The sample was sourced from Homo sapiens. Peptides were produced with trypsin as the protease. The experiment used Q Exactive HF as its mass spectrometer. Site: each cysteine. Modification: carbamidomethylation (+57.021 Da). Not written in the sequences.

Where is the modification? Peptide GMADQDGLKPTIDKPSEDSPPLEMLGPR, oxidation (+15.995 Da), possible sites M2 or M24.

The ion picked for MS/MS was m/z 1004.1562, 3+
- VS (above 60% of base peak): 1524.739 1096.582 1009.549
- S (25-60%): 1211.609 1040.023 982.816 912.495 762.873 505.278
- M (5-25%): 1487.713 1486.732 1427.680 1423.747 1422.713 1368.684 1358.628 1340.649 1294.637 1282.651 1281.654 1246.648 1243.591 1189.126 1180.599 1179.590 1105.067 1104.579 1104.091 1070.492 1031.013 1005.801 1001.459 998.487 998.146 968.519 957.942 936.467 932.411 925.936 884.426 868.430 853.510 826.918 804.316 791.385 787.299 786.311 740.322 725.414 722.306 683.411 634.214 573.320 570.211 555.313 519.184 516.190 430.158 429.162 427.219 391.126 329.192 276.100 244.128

M2 is the modified position, so the peptide reads GM[+15.9949]ADQDGLKPTIDKPSEDSPPLEMLGPR. A fit to y_9 at 1009.549, y_10 at 1096.582 and y_14 at 1524.739 is obtained with M2 and not with M24.

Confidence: 99%
Fragment annotation:
- internal DK, 244.128
- b_3, 276.100
- y_3, 329.192
- b_4, 391.126
- internal PTID, 427.219
- internal PSED, 429.162
- internal ADQD, 430.158
- y_9²⁺, 505.278
- internal PSEDS, 516.190
- b_5, 519.184
- internal PTIDK, 555.313
- b_6-CH4SO, 570.211
- y_5, 573.320
- b_6, 634.214
- b_8-CH4SO, 740.322
- y_14²⁺, 762.873
- b_8-H2O, 786.311
- b_8-NH3, 787.299
- b_8, 804.316
- y_15²⁺, 826.918
- y_16²⁺, 884.426
- y_8, 912.495
- b_9, 932.411
- b_18²⁺, 957.942
- precursor-CH4SO³⁺, 982.816
- precursor-H2O³⁺, 998.146
- precursor-NH3³⁺, 998.487
- b_19²⁺, 1001.459
- y_9, 1009.549
- y_19-H2O²⁺, 1031.013
- y_19²⁺, 1040.023
- y_10, 1096.582
- y_22-NH3²⁺, 1180.599
- y_22²⁺, 1189.126
- y_11, 1211.609
- b_12, 1243.591
- y_23²⁺, 1246.648
- y_12, 1340.649
- b_13, 1358.628
- b_14-CH4SO, 1422.713
- y_13, 1427.680
- b_14, 1486.732
- y_14, 1524.739